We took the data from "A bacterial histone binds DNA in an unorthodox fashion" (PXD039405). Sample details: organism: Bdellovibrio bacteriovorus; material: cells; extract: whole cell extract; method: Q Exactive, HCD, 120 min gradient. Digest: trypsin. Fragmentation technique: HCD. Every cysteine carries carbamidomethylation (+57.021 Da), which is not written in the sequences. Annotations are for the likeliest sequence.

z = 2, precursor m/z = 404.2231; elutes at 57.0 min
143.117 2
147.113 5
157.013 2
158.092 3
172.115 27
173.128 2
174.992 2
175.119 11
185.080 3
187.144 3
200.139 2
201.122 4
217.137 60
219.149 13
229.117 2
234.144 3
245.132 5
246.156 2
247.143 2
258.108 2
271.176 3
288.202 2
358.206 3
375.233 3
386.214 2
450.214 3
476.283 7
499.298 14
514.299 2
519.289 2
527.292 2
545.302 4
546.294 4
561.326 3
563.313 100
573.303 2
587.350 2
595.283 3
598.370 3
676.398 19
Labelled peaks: 158.092 (y1-17), 173.128 (int. IS-28), 175.119 (y1), 201.122 (int. IS), 217.137 (a2), 245.132 (b2), 271.176 (y2-17), 288.202 (y2), 358.206 (y3-17), 375.233 (y3), 476.283 (y4), 545.302 (y5-18), 563.313 (y5), 676.398 (y6)
First choice: MISTSLR
Conf.: secure, 99%
PTMs: none
Chemical formula: C33H62N10O11S
Monoisotopic mass: 806.4320 Da
Precursor error: -0.5 ppm
Measured neutral mass: 806.432 Da
Order not fixed by the main ion series: none